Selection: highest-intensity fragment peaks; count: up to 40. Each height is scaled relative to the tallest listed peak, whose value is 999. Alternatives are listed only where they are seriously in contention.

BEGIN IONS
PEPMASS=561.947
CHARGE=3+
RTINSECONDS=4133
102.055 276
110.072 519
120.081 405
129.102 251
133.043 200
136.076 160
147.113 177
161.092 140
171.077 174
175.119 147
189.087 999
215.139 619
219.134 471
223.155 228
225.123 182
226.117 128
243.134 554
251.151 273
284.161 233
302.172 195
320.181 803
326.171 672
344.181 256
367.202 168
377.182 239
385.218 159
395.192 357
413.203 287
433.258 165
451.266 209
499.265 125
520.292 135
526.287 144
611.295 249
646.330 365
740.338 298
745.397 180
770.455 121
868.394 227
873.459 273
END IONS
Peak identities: 147.113: y1, 385.218: y3, 499.265: y4, 646.330: y5, 745.397: y6, 873.459: y8, 251.151: b2, 451.266: b4, 611.295: b5, 740.338: b6, 868.394: b8, 129.102: y1-H2O, 367.202: y3-H2O, 433.258: b4-H2O, 223.155: a2, 102.055: imm E, 110.072: imm H, 120.081: imm F, 133.043: imm C(cam)
Matches: {"HISLC(+57.02)EAGAVFNHTK": 0.99}
Theoretical neutral mass: 1682.8199 Da; Matched intensity: 40%; Cleavages seen: 11 of 14; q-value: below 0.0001; Protein: Uncharacterized protein (DPMN_010547, A0A9D4N1Q0); Residues: 106-120; Neutral mass: 1682.819 Da; Residues whose order the peaks leave open: H1-I2, S3-L4, H13-T14

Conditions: Organism: Dreissena rostriformis bugensis. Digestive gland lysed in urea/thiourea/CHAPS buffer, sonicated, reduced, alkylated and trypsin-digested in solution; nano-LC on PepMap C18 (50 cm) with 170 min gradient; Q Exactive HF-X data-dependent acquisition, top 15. Recorded for this sample: material: digestive gland. Digestion: trypsin. Recorded on Q Exactive HF-X.